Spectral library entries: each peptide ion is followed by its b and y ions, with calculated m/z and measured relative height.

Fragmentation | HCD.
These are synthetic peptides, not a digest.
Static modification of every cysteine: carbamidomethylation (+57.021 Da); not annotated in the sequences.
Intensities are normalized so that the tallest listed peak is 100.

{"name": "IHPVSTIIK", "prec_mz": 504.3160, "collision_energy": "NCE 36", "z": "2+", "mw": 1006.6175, "ions": [[147.113, 18, "y1"], [251.150, 100, "b2"], [260.197, 13, "y2"], [348.203, 2, "b3"], [373.281, 8, "y3"], [379.245, 6, "y7++"], [447.774, 8, "y8++"], [474.329, 5, "y4"], [561.361, 15, "y5"], [635.351, 5, "b6"], [660.429, 8, "y6"], [748.435, 3, "b7"], [757.482, 82, "y7"]]}

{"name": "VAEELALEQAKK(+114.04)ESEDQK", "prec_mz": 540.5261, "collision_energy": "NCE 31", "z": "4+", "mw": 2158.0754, "ions": [[147.113, 8, "y1"], [171.113, 44, "b2"], [275.171, 41, "y2"], [300.155, 8, "b3"], [390.198, 9, "y3"], [429.198, 16, "b4"], [489.230, 4, "y7++"], [516.262, 7, "y12+++"], [519.241, 5, "y4"], [539.941, 4, "y13+++"], [542.282, 17, "b5"], [553.278, 14, "y8++"], [577.635, 4, "y14+++"], [588.796, 40, "y9++"], [606.273, 21, "y5"], [613.319, 30, "b6"], [652.826, 49, "y10++"], [717.347, 100, "y11++"], [726.403, 5, "b7"], [735.316, 15, "y6"], [773.889, 93, "y12++"], [809.408, 96, "y13++"], [865.950, 44, "y14++"], [930.471, 37, "y15++"], [977.453, 14, "y7"], [1105.548, 4, "y8"], [1176.585, 4, "y9"]]}

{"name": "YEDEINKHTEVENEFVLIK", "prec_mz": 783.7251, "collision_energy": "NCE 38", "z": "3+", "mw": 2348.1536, "ions": [[147.113, 100, "y1"], [260.197, 60, "y2"], [293.113, 73, "b2"], [310.213, 12, "y5++"], [373.281, 40, "y3"], [408.140, 35, "b3"], [472.349, 17, "y4"], [537.183, 21, "b4"], [619.418, 13, "y5"], [630.281, 12, "b10++"], [679.815, 8, "b11++"], [801.358, 13, "b13++"], [862.503, 8, "y7"], [865.879, 35, "b14++"], [939.413, 8, "b15++"], [991.546, 12, "y8"], [1219.657, 10, "y10"], [1320.705, 8, "y11"], [1457.763, 8, "y12"]]}

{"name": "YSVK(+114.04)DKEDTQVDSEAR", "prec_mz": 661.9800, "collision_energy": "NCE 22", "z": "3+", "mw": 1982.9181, "ions": [[251.103, 18, "b2"], [402.696, 10, "y7++"], [453.220, 18, "y8++"], [462.231, 19, "y4"], [540.254, 22, "b8++"], [577.258, 100, "y5"], [590.778, 26, "b9++"], [592.309, 13, "b4"], [639.302, 9, "y11++"], [654.807, 78, "b10++"], [676.326, 82, "y6"], [696.815, 27, "y12++"], [704.341, 67, "b11++"], [707.336, 9, "b5"], [761.855, 22, "b12++"], [804.385, 17, "y7"], [817.884, 63, "y13++"], [867.419, 38, "y14++"], [905.432, 13, "y8"], [910.935, 36, "y15++"], [1079.500, 13, "b8"]]}

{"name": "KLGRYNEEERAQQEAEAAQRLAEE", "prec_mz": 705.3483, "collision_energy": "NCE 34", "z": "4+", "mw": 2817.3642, "ions": [[148.060, 100, "y1"], [242.186, 5, "b2"], [277.103, 14, "y2"], [348.140, 5, "y3"], [366.711, 2, "b6++"], [373.196, 1, "y6++"], [408.714, 5, "y7++"], [431.233, 5, "b7++"], [444.233, 1, "y8++"], [455.309, 4, "b4"], [461.224, 2, "y4"], [492.251, 10, "b12+++"], [495.754, 4, "b8++"], [534.938, 33, "b13+++"], [560.275, 2, "b9++"], [577.952, 80, "b14+++"], [601.631, 31, "b15+++"], [608.794, 1, "y11++"], [617.325, 26, "y5"], [638.326, 5, "b10++"], [644.645, 15, "b16+++"], [668.324, 6, "b17+++"], [673.844, 7, "b11++"], [737.873, 32, "b12++"], [745.384, 46, "y6"], [786.723, 27, "b20+++"], [801.903, 33, "b13++"], [816.421, 73, "y7"], [824.418, 15, "b21+++"], [848.097, 32, "b22+++"], [850.422, 4, "y15++"], [859.736, 37, "y22+++"], [861.458, 2, "b7"], [866.424, 70, "b14++"], [887.458, 63, "y8"], [891.111, 33, "b23+++"], [897.430, 78, "y23+++"], [901.943, 41, "b15++"], [914.943, 6, "y16++"], [966.464, 40, "b16++"], [979.464, 7, "y17++"], [990.500, 4, "b8"], [1001.982, 11, "b17++"], [1016.501, 28, "y9"], [1037.501, 6, "b18++"], [1087.538, 14, "y10"], [1101.530, 2, "b19++"]]}

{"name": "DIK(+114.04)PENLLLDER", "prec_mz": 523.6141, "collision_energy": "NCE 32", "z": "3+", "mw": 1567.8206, "ions": [[175.119, 11, "y1"], [229.118, 10, "b2"], [266.640, 2, "y4++"], [304.162, 84, "y2"], [323.182, 2, "y5++"], [406.201, 1, "b6++"], [419.188, 32, "y3"], [462.743, 2, "b7++"], [471.256, 23, "b3"], [532.273, 100, "y4"], [549.793, 7, "y9++"], [645.357, 65, "y5"], [670.862, 17, "y10++"], [697.352, 8, "b5"], [758.441, 11, "y6"], [811.394, 17, "b6"], [872.484, 8, "y7"], [924.479, 18, "b7"], [1001.526, 5, "y8"], [1037.563, 3, "b8"], [1098.579, 6, "y9"]]}